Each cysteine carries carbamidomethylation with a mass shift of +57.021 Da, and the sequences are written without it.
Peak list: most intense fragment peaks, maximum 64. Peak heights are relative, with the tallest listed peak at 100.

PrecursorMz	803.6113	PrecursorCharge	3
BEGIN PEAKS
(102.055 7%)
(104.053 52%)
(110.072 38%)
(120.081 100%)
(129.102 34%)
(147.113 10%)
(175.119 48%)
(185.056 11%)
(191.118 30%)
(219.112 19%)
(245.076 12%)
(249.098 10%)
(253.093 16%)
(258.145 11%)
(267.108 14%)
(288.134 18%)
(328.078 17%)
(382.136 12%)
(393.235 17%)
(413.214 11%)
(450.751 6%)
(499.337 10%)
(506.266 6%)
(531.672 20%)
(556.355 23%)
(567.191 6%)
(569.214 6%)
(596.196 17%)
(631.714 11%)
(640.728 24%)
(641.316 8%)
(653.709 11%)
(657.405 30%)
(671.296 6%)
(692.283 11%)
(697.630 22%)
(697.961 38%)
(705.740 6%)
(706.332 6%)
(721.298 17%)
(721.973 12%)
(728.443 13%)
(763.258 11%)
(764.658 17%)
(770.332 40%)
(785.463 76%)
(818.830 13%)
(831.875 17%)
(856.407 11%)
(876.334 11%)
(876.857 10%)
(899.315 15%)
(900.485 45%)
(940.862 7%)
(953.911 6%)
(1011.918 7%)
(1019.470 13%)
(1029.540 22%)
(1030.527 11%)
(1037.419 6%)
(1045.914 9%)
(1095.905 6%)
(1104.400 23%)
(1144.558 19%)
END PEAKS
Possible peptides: {"MS(ph)DDEDDDEEEYGKEEHEK": "very likely"}
PTMs: phosphorylation on S2
Error: -1.6 ppm
Intensity explained: 19%
Cleavages seen: 8 of 18
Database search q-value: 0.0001
From protein: Transcription elongation factor SPT6 (SUPT6H, Q7KZ85)
Position in protein: 124-142
Taxon: Homo sapiens
Neutral mass: 2407.812 Da
Order not shown by the fragments: M1-D4, D7-E11, G13-K14, H17-E18
Annotated peaks:
m/z 102.055: E immonium
m/z 104.053: M immonium
m/z 110.072: H immonium
m/z 129.102: y1-H2O
m/z 147.113: y1
m/z 258.145: y2-H2O
m/z 413.214: y3
m/z 671.296: y5
m/z 818.830: y13^2+
m/z 856.407: y7
m/z 876.334: y14^2+
m/z 940.862: y15^2+
m/z 1019.470: y8

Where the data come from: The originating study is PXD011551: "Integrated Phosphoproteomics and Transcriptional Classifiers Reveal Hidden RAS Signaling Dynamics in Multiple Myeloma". organism=Homo sapiens. Sample conditions: health: multiple myeloma; strain: AMO-1; extract: phosphopeptide enrichment (Fe3+-IMAC). The digestion used trypsin. The spectra come from Q Exactive Plus, and fragmentation was by HCD.